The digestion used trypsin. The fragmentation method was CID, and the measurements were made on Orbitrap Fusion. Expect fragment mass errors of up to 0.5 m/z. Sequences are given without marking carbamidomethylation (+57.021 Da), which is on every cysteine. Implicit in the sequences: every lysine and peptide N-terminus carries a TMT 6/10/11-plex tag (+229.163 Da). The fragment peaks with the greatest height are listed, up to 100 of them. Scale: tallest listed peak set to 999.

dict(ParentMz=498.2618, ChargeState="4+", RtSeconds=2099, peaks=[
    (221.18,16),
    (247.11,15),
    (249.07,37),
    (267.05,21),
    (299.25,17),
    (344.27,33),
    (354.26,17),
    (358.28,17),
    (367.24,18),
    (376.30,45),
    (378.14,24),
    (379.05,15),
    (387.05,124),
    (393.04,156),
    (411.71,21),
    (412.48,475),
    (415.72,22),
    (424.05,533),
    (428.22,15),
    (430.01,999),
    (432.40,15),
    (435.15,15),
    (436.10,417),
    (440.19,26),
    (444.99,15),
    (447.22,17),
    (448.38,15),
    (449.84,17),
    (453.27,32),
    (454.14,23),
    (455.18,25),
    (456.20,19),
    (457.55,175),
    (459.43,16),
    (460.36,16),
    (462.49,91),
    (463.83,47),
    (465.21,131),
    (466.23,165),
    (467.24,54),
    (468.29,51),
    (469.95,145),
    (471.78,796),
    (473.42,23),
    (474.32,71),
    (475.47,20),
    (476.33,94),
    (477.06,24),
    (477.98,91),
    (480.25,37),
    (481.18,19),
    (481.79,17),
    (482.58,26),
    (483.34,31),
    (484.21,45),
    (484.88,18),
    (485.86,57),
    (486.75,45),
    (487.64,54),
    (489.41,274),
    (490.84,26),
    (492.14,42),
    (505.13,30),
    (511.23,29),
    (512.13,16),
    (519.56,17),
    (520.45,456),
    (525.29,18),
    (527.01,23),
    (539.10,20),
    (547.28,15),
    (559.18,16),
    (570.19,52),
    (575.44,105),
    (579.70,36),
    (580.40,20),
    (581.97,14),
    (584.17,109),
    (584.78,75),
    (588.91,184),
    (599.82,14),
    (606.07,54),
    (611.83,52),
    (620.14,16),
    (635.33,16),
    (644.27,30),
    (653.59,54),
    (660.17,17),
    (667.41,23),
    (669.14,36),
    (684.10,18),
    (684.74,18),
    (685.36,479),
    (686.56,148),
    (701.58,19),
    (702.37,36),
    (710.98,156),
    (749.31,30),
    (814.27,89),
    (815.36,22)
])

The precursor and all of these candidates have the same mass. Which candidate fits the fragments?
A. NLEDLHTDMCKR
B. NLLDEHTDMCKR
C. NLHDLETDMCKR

NLLDEHTDMCKR, option B. Matched b and y ions: 16 for A, 20 for B and 15 for C.

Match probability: 99%
Peak identities:
y4++: 412.48
y5++ +D: 469.95
y6++ +T: 520.45
y7++ +H: 588.91
y7+++: 393.04
y8+++ +E: 436.10
y9++ +D: 710.98
b1 +N: 344.27
b4 +LLD: 685.36
b5 +E: 814.27
b6++ +H: 476.33
b8++ +TD: 584.17
b4-H2O: 667.41
b8-H2O++: 575.44
b4 13C: 686.56
b5 13C: 815.36